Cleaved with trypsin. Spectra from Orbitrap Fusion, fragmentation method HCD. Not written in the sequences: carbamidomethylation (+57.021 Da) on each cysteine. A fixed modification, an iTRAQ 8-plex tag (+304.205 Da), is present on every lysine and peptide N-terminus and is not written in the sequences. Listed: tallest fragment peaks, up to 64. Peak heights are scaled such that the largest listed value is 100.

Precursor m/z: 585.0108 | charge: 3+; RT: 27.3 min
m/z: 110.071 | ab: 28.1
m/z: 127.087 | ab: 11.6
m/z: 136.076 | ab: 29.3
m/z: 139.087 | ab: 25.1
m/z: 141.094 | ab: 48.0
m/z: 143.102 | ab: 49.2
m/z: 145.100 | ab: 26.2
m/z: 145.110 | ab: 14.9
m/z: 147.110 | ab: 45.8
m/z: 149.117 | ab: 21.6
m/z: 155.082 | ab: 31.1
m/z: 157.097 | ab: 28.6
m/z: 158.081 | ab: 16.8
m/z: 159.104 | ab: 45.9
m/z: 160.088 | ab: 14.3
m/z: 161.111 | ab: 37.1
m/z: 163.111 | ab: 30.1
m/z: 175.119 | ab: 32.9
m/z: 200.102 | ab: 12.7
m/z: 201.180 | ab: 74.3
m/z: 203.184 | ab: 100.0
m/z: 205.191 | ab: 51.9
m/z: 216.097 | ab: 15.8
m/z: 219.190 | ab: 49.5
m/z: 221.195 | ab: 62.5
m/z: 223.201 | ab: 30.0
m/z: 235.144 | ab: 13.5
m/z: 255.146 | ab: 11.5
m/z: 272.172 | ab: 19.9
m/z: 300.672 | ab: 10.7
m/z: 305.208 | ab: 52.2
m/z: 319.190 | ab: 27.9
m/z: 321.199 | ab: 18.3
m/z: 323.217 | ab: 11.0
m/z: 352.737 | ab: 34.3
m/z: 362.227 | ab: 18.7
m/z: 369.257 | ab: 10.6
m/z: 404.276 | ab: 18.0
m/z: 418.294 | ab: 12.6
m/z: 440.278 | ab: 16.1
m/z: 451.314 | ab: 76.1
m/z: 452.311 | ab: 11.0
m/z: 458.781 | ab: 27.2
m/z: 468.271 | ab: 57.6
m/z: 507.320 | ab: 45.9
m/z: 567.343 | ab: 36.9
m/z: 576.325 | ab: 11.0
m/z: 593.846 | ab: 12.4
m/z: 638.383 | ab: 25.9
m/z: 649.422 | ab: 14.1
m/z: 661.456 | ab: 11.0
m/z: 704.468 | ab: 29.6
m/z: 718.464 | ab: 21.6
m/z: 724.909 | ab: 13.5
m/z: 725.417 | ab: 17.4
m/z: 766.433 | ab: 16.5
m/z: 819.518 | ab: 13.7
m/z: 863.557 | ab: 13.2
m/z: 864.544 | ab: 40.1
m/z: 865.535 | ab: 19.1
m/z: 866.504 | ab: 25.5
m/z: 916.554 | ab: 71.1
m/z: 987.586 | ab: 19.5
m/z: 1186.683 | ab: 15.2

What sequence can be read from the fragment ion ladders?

The uncharged mass of the precursor at m/z 585.0108 (3+) is 1752.011 Da.

y ions in order from the C-terminus, measured from water plus a proton (19.018):
y1 175.119: +156.101 = R
y2 272.172: +97.053 = P
y3 704.468: +432.296 = K(+304.21)
y5 916.554: +212.086 = a gap, perhaps D + P
y6 987.586: +71.032 = A
y8 1186.683: +199.097 = a gap, perhaps A + Q
From: last y ion; to: whole peptide (MH+); difference: 566.33 = a gap, perhaps V + Y, after taking off the terminal +304.21

b series (read from the N-terminus; start 1.007, a proton):
b1 468.271: +467.264 = Y with the terminal +304.21
b2 567.343: +99.072 = V
b3 638.383: +71.040 = A
b4 766.433: +128.050 = Q

These steps get as far as YVAQA[212.086]KPR, leaving the gaps open.

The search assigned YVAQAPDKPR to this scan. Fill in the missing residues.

The gap of 212.086 is PD, calculated 212.080.
The whole peptide comes to 1752.014 Da, against 1752.011 measured.

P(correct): 99%
What each peak is: 136.076 [Y immonium], 175.119 [y1], 255.146 [y2-NH3], 272.172 [y2], 352.737 [y3 2+], 440.278 [a1], 458.781 [y5 2+], 468.271 [b1], 567.343 [b2], 593.846 [y8 2+], 638.383 [b3], 704.468 [y3], 766.433 [b4], 916.554 [y5], 987.586 [y6], 1186.683 [y8]